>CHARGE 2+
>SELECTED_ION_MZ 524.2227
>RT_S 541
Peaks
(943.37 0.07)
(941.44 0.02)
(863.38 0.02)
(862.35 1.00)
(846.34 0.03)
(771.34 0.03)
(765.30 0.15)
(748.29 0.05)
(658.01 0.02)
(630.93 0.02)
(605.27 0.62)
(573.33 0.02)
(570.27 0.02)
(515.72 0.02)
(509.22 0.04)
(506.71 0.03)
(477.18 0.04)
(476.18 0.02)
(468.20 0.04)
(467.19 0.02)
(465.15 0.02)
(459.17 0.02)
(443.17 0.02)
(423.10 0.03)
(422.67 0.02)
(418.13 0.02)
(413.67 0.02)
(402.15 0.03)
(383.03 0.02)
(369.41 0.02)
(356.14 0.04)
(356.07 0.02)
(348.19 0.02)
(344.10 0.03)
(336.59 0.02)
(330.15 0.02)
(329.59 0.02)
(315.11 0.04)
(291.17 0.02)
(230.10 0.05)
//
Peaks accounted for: 862.35 y8 | 605.27 y6 | 765.30 y7 | 748.29 y7-NH3 | 315.11 int(PC(cam)G) | 402.15 int(PC(cam)GS) | 422.67 y8-H2O++ | 467.19 y9++ | 348.19 y4 | 443.17 b4 | 291.17 y3
Leading candidate: NAPC(cam)PC(cam)GSGK (prob. 0.99)
Molecular formula: C40H66N14O15S2
Calculated mass: 1046.4274 Da
Precursor error: +3.3 ppm
Matched intensity: 72%
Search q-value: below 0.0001
Protein's organism: Caulobacter vibrioides
Order not fixed by the main ion series: P5-C6, S8-K10

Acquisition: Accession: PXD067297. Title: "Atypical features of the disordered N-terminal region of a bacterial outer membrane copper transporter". Organism of origin: Caulobacter vibrioides NA1000. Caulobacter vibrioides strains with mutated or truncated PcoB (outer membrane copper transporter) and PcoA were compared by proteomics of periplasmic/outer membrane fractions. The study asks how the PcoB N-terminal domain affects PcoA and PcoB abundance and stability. Sample details: strain: NA1000; medium: PYE. Enzymatic digestion was performed using trypsin. MS/MS acquired on timsTOF Pro.